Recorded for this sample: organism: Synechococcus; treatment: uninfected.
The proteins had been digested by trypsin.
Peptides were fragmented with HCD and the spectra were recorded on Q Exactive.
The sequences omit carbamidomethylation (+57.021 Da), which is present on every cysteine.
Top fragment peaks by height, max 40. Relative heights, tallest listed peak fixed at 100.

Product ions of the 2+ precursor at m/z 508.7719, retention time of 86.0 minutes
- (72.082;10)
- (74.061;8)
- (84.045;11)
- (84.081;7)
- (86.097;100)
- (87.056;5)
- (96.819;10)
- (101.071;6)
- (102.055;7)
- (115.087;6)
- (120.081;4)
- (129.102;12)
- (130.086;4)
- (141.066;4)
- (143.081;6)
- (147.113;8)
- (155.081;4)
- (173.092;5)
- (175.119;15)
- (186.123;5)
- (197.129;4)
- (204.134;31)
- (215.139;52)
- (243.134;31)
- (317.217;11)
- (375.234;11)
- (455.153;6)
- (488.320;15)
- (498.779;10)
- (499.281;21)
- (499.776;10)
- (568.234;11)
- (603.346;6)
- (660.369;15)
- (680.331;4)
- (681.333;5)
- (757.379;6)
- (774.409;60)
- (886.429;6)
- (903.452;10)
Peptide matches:
1. LENGDISLR, probability 99%
Chemical formula: C42H73N13O16
Monoisotopic mass: 1015.5298 Da
Mass error: -0.6 ppm
Explained intensity: 62%
Bond coverage: 7 of 8
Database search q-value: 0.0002
Measured neutral mass: 1015.529 Da
Interpreted peaks: 175.119 = y1 | 375.234 = y3 | 488.320 = y4 | 603.346 = y5 | 660.369 = y6 | 774.409 = y7 | 903.452 = y8 | 243.134 = b2 | 757.379 = y7-NH3 | 886.429 = y8-NH3 | 215.139 = a2 | 84.045 = Imm-E-H2O | 86.097 = Imm-L/I | 87.056 = Imm-N | 102.055 = Imm-E